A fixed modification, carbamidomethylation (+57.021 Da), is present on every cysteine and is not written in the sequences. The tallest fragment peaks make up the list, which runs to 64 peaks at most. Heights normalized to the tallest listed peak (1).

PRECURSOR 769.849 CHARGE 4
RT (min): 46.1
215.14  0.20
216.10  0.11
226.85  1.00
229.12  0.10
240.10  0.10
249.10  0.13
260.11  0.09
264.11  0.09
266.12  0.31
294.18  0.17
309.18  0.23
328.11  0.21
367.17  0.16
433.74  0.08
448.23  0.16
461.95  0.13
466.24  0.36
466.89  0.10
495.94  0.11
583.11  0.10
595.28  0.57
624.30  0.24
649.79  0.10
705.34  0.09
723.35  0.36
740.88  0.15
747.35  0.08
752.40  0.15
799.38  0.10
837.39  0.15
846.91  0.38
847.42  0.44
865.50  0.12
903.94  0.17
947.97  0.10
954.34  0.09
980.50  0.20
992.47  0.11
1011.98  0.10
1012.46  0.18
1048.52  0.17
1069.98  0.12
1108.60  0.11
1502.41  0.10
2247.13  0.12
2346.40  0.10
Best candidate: HQTVEQNTDGCNPDDWAKDLKSENFK
Confidence in the match: 99%
Other contenders: none close
Formula: C129H194N38O48S | Calculated monoisotopic mass: 3075.3628 Da | Explained intensity: 59% | Backbone bonds with an ion: 16 of 25 | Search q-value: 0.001 | Protein: Serotransferrin (TF, A0A5F5PPA5) | Taxon: Equus caballus | Measured neutral mass: 3075.367 Da | Order not shown by the fragments: H1-Q2, G10-C11, P13-D14, D15-A17, D19-L20, S22-N24, F25-K26
Peak annotations: 216.10: internal NT, 249.10: b2-NH3, 266.12: b2, 294.18: y2, 328.11: internal PDD, 367.17: b3, 448.23: b4-H2O, 466.24: b4, 595.28: b5, 624.30: y5, 705.34: b6-H2O, 723.35: b6, 740.88: y12^2, 747.35: y19^3, 752.40: y6, 837.39: b7, 846.91: y14^2, 847.42: y14^2+i, 903.94: y15^2, 980.50: y8, 1012.46: y17^2, 1069.98: y18^2, 1108.60: y9

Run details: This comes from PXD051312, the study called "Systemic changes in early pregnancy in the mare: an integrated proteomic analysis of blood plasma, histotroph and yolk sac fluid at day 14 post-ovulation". The material is from Equus caballus. The study examines systemic proteome changes in early equine pregnancy by comparing blood plasma from pregnant and non-pregnant Thoroughbred mares at day 14 after ovulation. Plasma results were aligned with proteomes of uterine fluid (histotroph) and conceptus yolk sac fluid from 14-day pregnant mares. Recorded for this sample: health: non-pregnant; time: day 14 post-ovulation. enzyme=trypsin. Fragmentation mode: HCD.